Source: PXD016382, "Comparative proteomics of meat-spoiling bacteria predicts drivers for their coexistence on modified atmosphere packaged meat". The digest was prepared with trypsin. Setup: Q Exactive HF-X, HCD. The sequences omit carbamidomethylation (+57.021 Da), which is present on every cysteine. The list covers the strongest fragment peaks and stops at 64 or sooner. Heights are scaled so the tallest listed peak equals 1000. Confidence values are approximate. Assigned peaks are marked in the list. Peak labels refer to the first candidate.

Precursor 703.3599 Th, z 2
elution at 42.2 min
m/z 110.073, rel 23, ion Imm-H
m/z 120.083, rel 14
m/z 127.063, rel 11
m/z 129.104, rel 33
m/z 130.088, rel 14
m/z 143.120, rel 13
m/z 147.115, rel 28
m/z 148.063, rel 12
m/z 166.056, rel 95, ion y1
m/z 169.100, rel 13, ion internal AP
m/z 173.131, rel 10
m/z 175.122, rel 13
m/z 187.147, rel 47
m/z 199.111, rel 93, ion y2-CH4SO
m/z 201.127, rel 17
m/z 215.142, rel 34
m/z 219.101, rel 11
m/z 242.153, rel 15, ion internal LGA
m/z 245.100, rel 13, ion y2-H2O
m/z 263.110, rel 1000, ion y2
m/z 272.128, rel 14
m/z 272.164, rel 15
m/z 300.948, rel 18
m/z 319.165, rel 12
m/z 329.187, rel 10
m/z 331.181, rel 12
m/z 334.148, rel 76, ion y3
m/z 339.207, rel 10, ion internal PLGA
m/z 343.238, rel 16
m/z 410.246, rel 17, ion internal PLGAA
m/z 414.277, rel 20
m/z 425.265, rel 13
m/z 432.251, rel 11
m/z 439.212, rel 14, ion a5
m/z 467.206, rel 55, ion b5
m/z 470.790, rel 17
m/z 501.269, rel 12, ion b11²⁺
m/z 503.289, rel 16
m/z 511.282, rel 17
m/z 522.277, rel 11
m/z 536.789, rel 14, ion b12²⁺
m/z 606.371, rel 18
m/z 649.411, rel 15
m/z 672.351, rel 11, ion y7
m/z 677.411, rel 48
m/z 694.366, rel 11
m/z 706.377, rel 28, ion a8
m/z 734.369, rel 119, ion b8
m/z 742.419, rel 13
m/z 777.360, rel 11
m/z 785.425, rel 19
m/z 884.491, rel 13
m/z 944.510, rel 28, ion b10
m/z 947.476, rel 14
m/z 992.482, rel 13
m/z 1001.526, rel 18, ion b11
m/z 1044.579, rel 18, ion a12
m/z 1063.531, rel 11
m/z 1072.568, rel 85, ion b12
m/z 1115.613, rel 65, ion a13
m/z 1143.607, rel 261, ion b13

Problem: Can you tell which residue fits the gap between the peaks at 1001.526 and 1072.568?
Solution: The step is 71.042; alanine (A) has residue mass 71.037 and matches it.

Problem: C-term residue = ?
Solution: M, methionine.

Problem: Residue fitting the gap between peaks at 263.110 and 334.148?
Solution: That is a gap of 71.038, so it matches alanine (A) (residue mass 71.037).

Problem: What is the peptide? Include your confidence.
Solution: ANSGHPGLPLGAAPM(ox) (98%)

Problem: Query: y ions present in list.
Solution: y1, y2, y3 and y7.

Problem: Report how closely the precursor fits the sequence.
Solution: The m/z calculates to 703.3483, so the error is +16.5 ppm.

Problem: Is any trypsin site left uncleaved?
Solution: Missed cleavages: none.

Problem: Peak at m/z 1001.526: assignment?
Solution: The ion b11 gives the peak at m/z 1001.526; it corresponds to the first 11 residues (ANSGHPGLPLG), charge 1+.